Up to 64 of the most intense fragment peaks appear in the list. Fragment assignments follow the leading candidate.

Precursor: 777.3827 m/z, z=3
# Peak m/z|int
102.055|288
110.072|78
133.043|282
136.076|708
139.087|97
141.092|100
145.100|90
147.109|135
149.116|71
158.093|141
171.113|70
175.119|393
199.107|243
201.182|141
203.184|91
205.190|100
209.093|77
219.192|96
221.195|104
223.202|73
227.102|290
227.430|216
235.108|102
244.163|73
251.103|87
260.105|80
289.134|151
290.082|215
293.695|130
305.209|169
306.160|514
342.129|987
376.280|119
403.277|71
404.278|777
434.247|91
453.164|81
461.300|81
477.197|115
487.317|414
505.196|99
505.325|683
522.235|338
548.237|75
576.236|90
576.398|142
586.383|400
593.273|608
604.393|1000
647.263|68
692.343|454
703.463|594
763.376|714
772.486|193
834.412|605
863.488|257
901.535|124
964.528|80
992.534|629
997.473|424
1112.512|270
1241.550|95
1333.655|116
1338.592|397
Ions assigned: y1 (175.119), y2 (306.160), y4 (522.235), y5 (593.273), y6 (692.343), y7 (763.376), y8 (834.412), y9 (997.473), y10 (1112.512), y11 (1241.550), y12 (1338.592), b1 (404.278), b2 (505.325), b3 (604.393), b4 (703.463), b5 (863.488), b6 (992.534), b9 (1333.655), y1-NH3 (158.093), y2-NH3 (289.134), y5-NH3 (576.236), y10-NH3++ (548.237), b2-H2O (487.317), b3-H2O (586.383), a1 (376.280), a3 (576.398), int. AV (171.113), int. EP-CO (199.107), int. EP-H2O (209.093), int. EP (227.102), int. YA (235.108), int. VC(+57.02) (260.105), int. C(+57.02)E (290.082), int. PED (342.129), int. PEDYAA (647.263), imm E (102.055), imm C(cam) (133.043), imm Y (136.076)
Suggested sequence: (+304.21)-VTVVC(+57.02)EPEDYAAVASEMR
Reliability: very strong, 99%
Chemical formula: C92[13C]7H160N25[15N]O34S2; Monoisotopic mass: 2329.1237 Da; Precursor mass error: +1.1 ppm; Matched intensity: 83%; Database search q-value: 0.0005; Neutral mass: 2329.126 Da; Residues the ladder does not order: S15-E16

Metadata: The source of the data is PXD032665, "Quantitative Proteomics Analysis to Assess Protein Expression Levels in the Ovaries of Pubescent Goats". Origin (species): Capra hircus. Sample conditions: strain: Anhui white goat; material: ovary; itraq mix: prepubertal and pubertal ovaries. The protein sample was treated with trypsin for digestion. For these measurements the instrument was Q Exactive HF.